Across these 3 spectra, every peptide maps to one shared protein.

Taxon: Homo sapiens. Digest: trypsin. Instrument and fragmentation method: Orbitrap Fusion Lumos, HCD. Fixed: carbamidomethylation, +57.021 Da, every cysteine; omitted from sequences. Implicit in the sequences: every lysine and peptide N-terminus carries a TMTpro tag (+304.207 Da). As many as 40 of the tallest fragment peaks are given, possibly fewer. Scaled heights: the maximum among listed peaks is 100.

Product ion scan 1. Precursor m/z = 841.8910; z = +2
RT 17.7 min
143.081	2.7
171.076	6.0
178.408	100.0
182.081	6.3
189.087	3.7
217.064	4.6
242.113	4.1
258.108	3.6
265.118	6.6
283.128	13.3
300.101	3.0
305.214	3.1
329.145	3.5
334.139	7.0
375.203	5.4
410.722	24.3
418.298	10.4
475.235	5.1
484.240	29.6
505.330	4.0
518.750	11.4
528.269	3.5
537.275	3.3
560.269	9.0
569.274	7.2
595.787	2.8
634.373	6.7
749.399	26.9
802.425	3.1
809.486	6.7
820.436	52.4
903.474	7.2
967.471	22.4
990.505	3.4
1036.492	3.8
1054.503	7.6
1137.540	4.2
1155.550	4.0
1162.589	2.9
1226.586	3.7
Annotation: 182.081: y1 | 265.118: y2-H2O | 283.128: y2 | 305.214: cleaved tag | 418.298: b1 | 505.330: b2 | 634.373: b3 | 749.399: b4 | 802.425: b5-H2O | 820.436: b5 | 903.474: b6-CH4SO | 967.471: b6 | 990.505: b7-CH4SO | 1036.492: b7-H2O | 1054.503: b7 | 1137.540: b8-H2O | 1155.550: b8 | 1162.589: b9-CH4SO | 1226.586: b9
Interpretation: ISEDAM[Oxidation]STASSTY, almost certain

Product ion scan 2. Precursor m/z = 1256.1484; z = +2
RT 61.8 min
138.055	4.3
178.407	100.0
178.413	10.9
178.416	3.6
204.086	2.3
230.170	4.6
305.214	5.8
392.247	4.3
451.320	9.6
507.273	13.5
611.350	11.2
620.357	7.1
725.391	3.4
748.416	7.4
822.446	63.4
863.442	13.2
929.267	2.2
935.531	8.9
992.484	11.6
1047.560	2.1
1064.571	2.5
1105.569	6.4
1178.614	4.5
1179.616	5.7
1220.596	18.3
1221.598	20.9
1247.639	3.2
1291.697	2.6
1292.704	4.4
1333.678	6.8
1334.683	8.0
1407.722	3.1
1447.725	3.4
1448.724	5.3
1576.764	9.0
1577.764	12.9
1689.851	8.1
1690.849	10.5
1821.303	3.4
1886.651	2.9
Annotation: 305.214: cleaved tag | 392.247: b1 | 451.320: y1 | 507.273: b2 | 611.350: y2 | 620.357: b3 | 725.391: y3 | 748.416: b4 | 822.446: y4 | 863.442: b5 | 935.531: y5 | 992.484: b6 | 1064.571: y6 | 1105.569: b7 | 1178.614: y7 | 1179.616: y7 iso1 | 1220.596: b8 | 1221.598: b8 iso1 | 1247.639: precursor-NH3++ | 1291.697: y8 | 1333.678: b9 | 1334.683: b9 iso1 | 1447.725: b10 | 1448.724: b10 iso1 | 1576.764: b11 | 1577.764: b11 iso1 | 1689.851: b12 | 1690.849: b12 iso1
Interpretation: SDLQDELDINELPNCK, almost certain

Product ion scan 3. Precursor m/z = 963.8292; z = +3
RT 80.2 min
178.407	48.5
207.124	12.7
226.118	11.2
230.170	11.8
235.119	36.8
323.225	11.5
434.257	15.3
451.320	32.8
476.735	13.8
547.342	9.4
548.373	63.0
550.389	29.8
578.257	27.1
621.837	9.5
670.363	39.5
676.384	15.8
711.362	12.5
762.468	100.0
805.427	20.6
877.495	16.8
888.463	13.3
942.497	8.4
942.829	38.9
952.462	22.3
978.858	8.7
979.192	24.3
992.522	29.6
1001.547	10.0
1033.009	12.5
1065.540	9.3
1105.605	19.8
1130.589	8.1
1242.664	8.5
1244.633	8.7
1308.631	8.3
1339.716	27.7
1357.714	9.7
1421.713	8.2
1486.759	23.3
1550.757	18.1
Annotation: 207.124: int. PH-CO | 235.119: int. PH | 434.257: b1 | 451.320: y1 | 547.342: b2 | 550.389: y2 | 578.257: int. PHIDD | 621.837: y8++ | 670.363: y9++ | 676.384: b3 | 762.468: y4 | 805.427: b4 | 877.495: y5 | 888.463: b5-CH4SO | 942.497: precursor-CH4SO+++ | 952.462: b5 | 992.522: y6 | 1001.547: b6-CH4SO | 1065.540: b6 | 1105.605: y7 | 1130.589: b7-CH4SO | 1242.664: y8 | 1244.633: b8-CH4SO | 1308.631: b8 | 1339.716: y9 | 1357.714: b9-CH4SO | 1421.713: b9 | 1486.759: b10-CH4SO | 1550.757: b10
Interpretation: ELEEM[Oxidation]IENLEPHIDDPDVK, almost certain

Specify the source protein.
Serine/threonine-protein phosphatase 4 regulatory subunit 1 (PPP4R1, Q8TF05).

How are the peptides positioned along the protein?
ELEEMIENLEPHIDDPDVK (506-524), SDLQDELDINELPNCK (552-567), ISEDAMSTASSTY (938-950).

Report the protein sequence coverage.
Sequence coverage: 48/950 residues, 5%.